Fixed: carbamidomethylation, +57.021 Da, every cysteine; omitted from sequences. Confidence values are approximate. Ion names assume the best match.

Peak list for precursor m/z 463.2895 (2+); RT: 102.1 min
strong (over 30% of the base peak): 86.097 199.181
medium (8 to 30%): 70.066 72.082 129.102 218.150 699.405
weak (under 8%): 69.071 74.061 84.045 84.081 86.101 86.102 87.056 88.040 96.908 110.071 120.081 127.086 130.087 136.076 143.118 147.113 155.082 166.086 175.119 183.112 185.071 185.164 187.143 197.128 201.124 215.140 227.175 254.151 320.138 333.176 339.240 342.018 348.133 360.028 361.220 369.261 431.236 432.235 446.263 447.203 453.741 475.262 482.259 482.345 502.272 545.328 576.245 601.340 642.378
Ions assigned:
mz,ion
147.113,y1
218.150,y2
333.176,y3
446.263,y4
545.328,y5
642.378,y6
699.405,y7
227.175,b2
129.102,y1-H2O
130.087,y1-NH3
201.124,y2-NH3
199.181,a2
127.086,int. GP-CO
155.082,int. GP
197.128,int. PV
254.151,int. GPV
70.066,immonium P
72.082,immonium V
84.081,immonium K-NH3
86.097,immonium L/I
88.040,immonium D
Candidate: IIGPVIDAK 0.99
Formula: C43H76N10O12

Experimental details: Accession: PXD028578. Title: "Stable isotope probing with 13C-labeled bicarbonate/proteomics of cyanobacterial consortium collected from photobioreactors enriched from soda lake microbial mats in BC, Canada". The sample material stems from Phormidium sp. OSCR. Recorded for this sample: material: cell pellet; treatment: 13C-bicarbonate (2% 13C); setting: stirred photobioreactor, 16:8 h light:dark. Digestion: trypsin. How were the spectra acquired? On Q Exactive, using HCD.